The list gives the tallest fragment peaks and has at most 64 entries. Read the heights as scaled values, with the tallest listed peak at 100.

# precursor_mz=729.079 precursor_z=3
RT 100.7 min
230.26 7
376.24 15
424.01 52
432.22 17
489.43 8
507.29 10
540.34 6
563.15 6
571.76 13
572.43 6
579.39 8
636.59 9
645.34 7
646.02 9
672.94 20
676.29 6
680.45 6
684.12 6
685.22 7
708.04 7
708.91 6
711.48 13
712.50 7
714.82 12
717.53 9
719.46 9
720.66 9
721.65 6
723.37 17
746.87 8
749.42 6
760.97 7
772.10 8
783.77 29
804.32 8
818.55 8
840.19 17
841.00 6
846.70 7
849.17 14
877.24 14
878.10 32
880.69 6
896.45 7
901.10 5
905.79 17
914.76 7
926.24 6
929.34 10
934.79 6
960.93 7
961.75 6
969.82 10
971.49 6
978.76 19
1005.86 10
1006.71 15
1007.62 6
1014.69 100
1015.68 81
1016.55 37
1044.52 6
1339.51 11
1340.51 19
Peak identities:
- 424.01: y3 2+
- 723.37: prec-H2O 3+
- 432.22: b2
- 840.19: b10-H2O 2+
- 905.79: b11 2+
- 376.24: y1
- 877.24: y10 2+
- 849.17: b10 2+
- 1339.51: b9
- 636.59: y6 2+
- 489.43: y2
- 579.39: b3
- 846.70: y3
Best hit: (tmt)-SDFFTSFYDK(tmt)LK(tmt)
Confidence: very strong
Modifications: a TMT 6/10/11-plex tag on the N-terminus, a TMT 6/10/11-plex tag on K10 and a TMT 6/10/11-plex tag on K12; Molecular formula: C96[13C]12H160N17[15N]3O27; Calculated mass: 2184.2075 Da; Bonds covered: 6 of 11; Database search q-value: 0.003; From protein: Poly(A) polymerase alpha (Papola, Q61183); Taxon: Mus musculus; Neutral mass: 2184.215 Da; Order taken from the database: S1-D2, F4-S6, F7-D9

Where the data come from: The sample was sourced from Mus musculus. enzyme=trypsin. Instrument used: LTQ Orbitrap Velos. Fragmentation used: CID. Fragment m/z values are accurate only to about 0.5.